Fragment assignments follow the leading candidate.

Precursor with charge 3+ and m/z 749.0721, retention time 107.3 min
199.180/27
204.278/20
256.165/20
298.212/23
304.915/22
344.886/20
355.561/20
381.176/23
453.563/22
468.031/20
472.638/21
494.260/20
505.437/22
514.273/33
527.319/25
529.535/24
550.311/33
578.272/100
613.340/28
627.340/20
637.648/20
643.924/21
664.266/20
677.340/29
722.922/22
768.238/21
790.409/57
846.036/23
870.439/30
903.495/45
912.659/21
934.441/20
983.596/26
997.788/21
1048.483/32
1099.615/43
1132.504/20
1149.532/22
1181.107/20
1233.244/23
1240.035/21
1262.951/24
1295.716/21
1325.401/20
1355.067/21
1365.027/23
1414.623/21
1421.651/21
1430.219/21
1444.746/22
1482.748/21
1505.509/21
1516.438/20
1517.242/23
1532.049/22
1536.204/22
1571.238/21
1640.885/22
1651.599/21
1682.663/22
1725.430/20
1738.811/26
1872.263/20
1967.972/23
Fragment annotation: 578.272 (y6) | 677.340 (y7) | 934.441 (y9) | 1048.483 (y10) | 1149.532 (y11) | 298.212 (b3) | 527.319 (b5) | 983.596 (b9) | 514.273 (y6-CH4SO) | 613.340 (y7-CH4SO) | 870.439 (y9-CH4SO) | 1132.504 (y11-NH3) | 1444.746 (y14-CH4SO) | 199.180 (a2)
Top hit: ILAQTPLFVITNEQVGAM(+15.99)GAR - good, 90%
Modifications: oxidation on M18
Elemental formula: C99H165N27O30S
Calculated monoisotopic mass: 2244.1936 Da
Error: +0.4 ppm
Explained intensity: 27%
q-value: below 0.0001
Protein match: Uncharacterized protein (CHLRE_01g032700v5, A8HQP1)
Residues: 350-370

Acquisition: Sample: Chlamydomonas reinhardtii. The sample: material: soluble secretome of mating gametes; extract: SDS-PAGE gel slice, tryptic digest. Enzyme used for proteolysis: trypsin. Measured on Orbitrap Fusion.